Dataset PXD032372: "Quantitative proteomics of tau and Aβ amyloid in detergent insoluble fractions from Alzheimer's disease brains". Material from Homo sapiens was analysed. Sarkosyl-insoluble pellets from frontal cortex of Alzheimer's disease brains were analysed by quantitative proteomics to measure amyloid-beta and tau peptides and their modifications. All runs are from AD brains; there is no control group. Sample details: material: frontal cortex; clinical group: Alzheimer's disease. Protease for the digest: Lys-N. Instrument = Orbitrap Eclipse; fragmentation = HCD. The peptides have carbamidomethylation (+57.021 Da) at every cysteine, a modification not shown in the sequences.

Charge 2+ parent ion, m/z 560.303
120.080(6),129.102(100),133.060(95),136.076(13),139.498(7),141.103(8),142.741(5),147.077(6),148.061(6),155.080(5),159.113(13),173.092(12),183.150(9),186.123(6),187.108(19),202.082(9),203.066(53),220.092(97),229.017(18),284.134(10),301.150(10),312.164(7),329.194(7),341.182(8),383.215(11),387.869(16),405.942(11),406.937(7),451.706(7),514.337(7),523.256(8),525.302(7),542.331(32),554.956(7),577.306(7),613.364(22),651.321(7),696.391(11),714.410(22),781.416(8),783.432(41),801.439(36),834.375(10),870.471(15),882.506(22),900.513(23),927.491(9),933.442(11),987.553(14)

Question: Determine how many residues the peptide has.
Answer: Length: 11 residues.

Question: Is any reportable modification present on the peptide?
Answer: None to report.

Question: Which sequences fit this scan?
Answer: KLSNVATSVSN - firm

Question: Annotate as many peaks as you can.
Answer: 220.092 is y2 | 133.060 is y1 | 203.066 is y2-NH3 | 783.432 is b8-H2O | 801.439 is b8 | 542.331 is b5 | 900.513 is b9 | 613.364 is b6 | 882.506 is b9-H2O | 714.410 is b7 | 187.108 is internal SV | 987.553 is b10 | 159.113 is internal SV-CO | 173.092 is internal AT | 301.150 is y3-H2O | 202.082 is y2-H2O | 514.337 is a5 | 525.302 is b5-NH3 | 155.080 is internal AT-H2O

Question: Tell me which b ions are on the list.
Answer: b5, b6, b7, b8, b9 and b10.

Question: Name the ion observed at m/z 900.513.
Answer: m/z 900.513 is labelled b9, which refers to the first 9 residues (KLSNVATSV), charge 1+.